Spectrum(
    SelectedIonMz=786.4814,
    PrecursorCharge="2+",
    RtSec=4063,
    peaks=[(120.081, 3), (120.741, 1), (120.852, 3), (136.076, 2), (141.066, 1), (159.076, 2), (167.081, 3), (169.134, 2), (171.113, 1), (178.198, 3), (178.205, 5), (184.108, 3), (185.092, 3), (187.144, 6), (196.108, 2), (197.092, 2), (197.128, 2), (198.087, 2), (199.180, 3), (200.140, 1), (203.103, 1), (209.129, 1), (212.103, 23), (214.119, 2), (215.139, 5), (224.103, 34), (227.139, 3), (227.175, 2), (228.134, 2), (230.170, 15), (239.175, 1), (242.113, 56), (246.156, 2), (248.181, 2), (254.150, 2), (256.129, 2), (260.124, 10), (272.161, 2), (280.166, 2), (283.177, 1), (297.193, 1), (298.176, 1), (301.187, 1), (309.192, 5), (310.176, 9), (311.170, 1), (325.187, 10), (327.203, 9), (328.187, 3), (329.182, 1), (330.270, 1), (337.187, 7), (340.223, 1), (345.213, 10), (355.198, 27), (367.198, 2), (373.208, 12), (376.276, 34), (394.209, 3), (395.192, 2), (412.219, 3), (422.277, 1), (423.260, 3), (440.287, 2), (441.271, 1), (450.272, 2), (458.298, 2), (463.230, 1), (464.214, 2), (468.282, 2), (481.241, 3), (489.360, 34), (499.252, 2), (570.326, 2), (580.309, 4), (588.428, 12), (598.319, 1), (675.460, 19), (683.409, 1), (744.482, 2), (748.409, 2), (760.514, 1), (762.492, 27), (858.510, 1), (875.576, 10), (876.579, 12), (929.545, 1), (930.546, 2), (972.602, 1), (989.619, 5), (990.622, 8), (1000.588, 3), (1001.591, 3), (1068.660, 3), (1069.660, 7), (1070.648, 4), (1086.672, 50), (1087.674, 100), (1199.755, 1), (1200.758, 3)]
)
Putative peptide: GTTLIPNLSSVLK(+229.16) [near certain, 99%]
Calculated mass: 1570.9497 Da
Error: -0.9 ppm
Share of listed intensity explained: 58%
Backbone bonds with an ion: 11 of 12
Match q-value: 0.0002
Order not shown by the fragments: G1-T2
What each peak is: y1 at 376.28, y2 at 489.36, y3 at 588.43, y4 at 675.46, y5 at 762.49, y6 at 875.58, y7 at 989.62, y8 at 1086.67, y9 at 1199.76, b2 at 159.08, b3 at 260.12, b4 at 373.21, y5-H2O at 744.48, y7-NH3 at 972.60, y8-H2O at 1068.66, b2-H2O at 141.07, b3-H2O at 242.11, b4-H2O at 355.20, b5-H2O at 468.28, a4 at 345.21, internal PN-CO at 184.11, internal TT-H2O at 185.09, internal TL-CO at 187.14, internal TL-H2O at 197.13, internal LI-CO at 199.18, internal NL-CO at 200.14, internal TT at 203.10, internal PN at 212.10, internal TL at 215.14, internal LI at 227.18, internal NL at 228.13, internal IPN at 325.19, internal PNLS at 412.22, internal PNLSS at 499.25, internal PNLSSV at 598.32, whole tag at 230.17

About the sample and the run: The sample comes from Mus musculus. Sample conditions: run type: fraction series; material: liver; genotype: Hlcs floxed; time: 24 h fasted; tmt mix: eGFP-injected control and iCre-injected Hlcs liver knockout; fraction: 10. The proteins were cleaved with trypsin. The instrument was Orbitrap Fusion Lumos, and the fragmentation method was HCD.